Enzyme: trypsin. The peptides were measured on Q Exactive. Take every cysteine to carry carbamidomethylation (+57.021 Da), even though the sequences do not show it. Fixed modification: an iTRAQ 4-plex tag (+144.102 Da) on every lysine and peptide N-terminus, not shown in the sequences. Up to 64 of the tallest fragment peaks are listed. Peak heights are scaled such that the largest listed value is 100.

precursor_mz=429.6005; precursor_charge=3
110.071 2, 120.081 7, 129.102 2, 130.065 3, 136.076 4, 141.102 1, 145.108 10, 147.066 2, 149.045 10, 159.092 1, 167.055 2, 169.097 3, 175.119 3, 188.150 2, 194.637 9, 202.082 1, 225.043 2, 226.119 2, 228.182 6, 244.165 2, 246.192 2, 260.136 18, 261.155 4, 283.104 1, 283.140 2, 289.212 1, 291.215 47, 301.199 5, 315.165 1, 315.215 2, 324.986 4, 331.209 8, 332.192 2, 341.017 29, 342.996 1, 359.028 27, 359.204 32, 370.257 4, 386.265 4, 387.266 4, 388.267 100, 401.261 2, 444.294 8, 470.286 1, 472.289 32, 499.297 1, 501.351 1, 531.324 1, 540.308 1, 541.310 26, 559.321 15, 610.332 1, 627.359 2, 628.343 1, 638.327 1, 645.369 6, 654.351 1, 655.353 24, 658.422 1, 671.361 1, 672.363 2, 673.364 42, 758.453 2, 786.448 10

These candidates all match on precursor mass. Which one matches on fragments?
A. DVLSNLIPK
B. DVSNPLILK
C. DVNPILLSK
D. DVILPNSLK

A. b and y ion matches: 10 for A, 3 for B, 3 for C and 4 for D.

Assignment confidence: 99%
Identified fragments: 291.22 y1 +K, 388.27 y2 +P, 194.64 y2++, 501.35 y3 +I, 260.14 b1 +D, 359.20 b2 +V, 472.29 b3 +L, 559.32 b4 +S, 673.36 b5 +N, 786.45 b6 +L, 370.26 y2-H2O, 541.31 b4-H2O, 655.35 b5-H2O, 331.21 a2, 444.29 a3, 531.32 a4, 645.37 a5, 758.45 a6, 202.08 int(SN), 315.17 int(LSN), 145.11 cleaved tag